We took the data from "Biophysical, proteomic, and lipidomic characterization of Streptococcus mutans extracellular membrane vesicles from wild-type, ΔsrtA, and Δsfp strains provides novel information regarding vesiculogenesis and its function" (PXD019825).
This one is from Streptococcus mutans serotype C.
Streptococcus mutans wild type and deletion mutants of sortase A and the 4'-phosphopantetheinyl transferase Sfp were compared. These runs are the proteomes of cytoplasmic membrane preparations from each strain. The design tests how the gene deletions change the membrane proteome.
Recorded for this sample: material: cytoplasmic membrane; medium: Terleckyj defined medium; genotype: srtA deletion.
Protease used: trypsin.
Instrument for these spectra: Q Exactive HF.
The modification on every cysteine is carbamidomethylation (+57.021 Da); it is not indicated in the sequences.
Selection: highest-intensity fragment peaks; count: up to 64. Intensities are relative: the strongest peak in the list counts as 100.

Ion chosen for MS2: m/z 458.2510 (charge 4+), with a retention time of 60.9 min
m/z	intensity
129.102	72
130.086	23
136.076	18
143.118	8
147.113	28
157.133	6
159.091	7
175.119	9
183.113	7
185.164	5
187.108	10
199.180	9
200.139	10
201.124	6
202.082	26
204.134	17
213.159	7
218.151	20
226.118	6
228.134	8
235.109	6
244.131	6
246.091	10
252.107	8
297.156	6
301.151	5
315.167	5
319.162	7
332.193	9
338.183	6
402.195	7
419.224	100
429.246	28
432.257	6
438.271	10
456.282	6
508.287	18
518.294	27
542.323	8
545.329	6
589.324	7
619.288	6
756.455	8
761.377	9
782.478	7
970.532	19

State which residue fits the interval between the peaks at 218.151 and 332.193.
Difference 114.042, in line with asparagine (N) (residue mass 114.043).

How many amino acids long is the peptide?
18 amino acid residues.

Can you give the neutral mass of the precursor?
It is 1828.975 Da, since (m/z − 1.00728) × 4 gives that value.

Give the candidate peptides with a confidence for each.
VDKIVLNMGVGDAVSNAK [99%]

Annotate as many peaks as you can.
129.102 is y1-H2O | 130.086 is y1-NH3 | 147.113 is y1 | 185.164 is int(IV-CO) | 187.108 is a2 | 200.139 is y2-H2O | 201.124 is y2-NH3 | 202.082 is int(SN) | 213.159 is int(IV) | 218.151 is y2 | 228.134 is int(LN) | 244.131 is int(DK) | 246.091 is int(NM) | 301.151 is int(VSN) | 315.167 is y3-NH3 | 332.193 is y3 | 402.195 is y4-NH3 | 419.224 is y4 | 438.271 is b4-H2O | 456.282 is b4 | 518.294 is y5 | 589.324 is y6 | 761.377 is y8 | 782.478 is b7 | 970.532 is b9